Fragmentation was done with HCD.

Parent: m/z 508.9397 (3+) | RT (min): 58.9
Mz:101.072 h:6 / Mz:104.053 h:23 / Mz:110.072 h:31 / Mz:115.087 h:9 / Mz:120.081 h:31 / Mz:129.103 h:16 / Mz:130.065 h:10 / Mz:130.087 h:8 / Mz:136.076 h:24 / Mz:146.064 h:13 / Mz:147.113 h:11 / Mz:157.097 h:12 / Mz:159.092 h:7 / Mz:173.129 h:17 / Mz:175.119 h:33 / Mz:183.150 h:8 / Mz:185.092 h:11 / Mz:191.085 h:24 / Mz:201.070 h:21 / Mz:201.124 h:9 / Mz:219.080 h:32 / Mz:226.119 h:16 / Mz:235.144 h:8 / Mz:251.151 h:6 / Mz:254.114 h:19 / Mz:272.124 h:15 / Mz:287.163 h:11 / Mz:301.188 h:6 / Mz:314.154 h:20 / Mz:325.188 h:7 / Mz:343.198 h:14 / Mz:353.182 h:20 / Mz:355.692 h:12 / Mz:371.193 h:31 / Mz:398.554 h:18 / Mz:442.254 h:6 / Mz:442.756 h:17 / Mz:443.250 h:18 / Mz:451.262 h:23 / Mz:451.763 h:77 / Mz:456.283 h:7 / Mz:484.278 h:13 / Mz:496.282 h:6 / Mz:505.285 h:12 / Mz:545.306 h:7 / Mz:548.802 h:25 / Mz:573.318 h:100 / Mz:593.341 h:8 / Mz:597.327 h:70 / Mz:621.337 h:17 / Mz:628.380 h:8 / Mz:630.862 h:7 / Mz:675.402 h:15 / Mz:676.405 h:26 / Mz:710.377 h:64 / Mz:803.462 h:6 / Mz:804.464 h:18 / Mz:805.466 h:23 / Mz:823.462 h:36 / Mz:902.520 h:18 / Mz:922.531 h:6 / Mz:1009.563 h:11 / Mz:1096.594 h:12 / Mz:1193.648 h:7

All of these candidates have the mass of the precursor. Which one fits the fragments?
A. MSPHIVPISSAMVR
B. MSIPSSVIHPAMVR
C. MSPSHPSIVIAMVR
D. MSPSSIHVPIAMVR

The answer is B.

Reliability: high
Peak identities: 175.119 y1, 573.318 y5, 287.163 y5^2, 710.377 y6, 355.692 y6^2, 823.462 y7, 922.531 y8, 1009.563 y9, 505.285 y9^2, 1096.594 y10, 548.802 y10^2, 1193.648 y11, 597.327 y11^2, 398.554 y11^3, 219.080 b2, 496.282 y9-H2O^2, 201.070 b2-H2O, 314.154 b3-H2O, 191.085 a2, 157.097 int(PS-CO), 173.129 int(SI-CO), 185.092 int(PS), 201.124 int(SI), 251.151 int(IH), 254.114 int(PSS-H2O), 272.124 int(PSS), 371.193 int(PSSV), 484.278 int(PSSVI), 621.337 int(PSSVIH), 104.053 immonium M, 110.072 immonium H